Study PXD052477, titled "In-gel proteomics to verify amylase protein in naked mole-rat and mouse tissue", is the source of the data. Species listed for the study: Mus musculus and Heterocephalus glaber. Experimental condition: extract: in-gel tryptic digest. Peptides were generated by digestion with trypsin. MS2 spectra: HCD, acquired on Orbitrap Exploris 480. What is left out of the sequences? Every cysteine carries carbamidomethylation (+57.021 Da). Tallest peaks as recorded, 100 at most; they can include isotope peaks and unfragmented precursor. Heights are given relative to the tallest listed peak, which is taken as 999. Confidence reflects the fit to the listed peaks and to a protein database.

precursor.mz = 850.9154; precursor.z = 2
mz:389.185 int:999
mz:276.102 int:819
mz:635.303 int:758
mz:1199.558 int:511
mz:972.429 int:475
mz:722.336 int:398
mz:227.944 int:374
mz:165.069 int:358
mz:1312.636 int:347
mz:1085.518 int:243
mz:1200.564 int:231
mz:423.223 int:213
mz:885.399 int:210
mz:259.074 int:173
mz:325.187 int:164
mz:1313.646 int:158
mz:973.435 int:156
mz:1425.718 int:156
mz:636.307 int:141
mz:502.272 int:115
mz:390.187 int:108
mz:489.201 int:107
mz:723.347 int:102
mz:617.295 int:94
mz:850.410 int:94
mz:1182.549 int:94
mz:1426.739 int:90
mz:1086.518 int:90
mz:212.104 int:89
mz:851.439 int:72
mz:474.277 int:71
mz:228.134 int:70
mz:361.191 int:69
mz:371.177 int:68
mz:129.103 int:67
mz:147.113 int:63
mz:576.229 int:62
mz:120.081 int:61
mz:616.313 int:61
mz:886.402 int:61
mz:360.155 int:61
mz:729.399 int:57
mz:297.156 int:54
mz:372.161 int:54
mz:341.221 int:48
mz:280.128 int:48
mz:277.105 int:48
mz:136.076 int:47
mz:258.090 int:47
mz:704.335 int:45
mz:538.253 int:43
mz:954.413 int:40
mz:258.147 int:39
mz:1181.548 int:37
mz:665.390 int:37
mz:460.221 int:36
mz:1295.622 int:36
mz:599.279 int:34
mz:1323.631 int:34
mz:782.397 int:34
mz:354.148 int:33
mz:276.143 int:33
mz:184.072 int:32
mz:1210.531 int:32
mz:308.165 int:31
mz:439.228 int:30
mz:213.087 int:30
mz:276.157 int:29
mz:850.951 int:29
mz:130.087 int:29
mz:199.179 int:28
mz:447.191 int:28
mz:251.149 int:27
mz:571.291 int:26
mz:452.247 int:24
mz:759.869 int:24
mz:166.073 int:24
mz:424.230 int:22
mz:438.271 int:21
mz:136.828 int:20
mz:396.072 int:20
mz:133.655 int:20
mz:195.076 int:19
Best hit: M[Oxidation]QLINLSYSPDFEK, 0.99
Elemental formula: C76H117N17O25S
Precursor mass error: +2.1 ppm
Intensity explained: 82%
Organism: Heterocephalus glaber
Residues the ladder does not order: M1-Q2
Identified fragments: imm. F 120.081, y1-H2O 129.103, y1-NH3 130.087, imm. Y 136.076, y1 147.113, b2-CH4SO 212.104, int. PD 213.087, int. IN 228.134, b2-H2O 258.090, y2-H2O 258.147, b2-NH3 259.074, b2 276.102, y2 276.157, b2 M+1 277.105, b3-CH4SO 325.187, int. LIN 341.221, int. PDF 360.155, a3 361.191, b3-H2O 371.177, b3-NH3 372.161, b3 389.185, b3 M+1 390.187, y3 423.223, y3 M+1 424.230, b4-CH4SO 438.271, int. SPDF 447.191, a4 474.277, int. PDFE 489.201, b4 502.272, y4 538.253, b5-NH3 599.279, b5 616.313, y5-H2O 617.295, y5 635.303, y5 M+1 636.307, y6-H2O 704.335, y6 722.336, b6 729.399, y7 885.399, y7 M+1 886.402, y8-H2O 954.413, y8 972.429, y8 M+1 973.435, y9 1085.518, y9 M+1 1086.518, y10-H2O 1181.548, y10-NH3 1182.549, y10 1199.558, y10 M+1 1200.564, y11-NH3 1295.622, y11 1312.636, y11 M+1 1313.646, y12 1425.718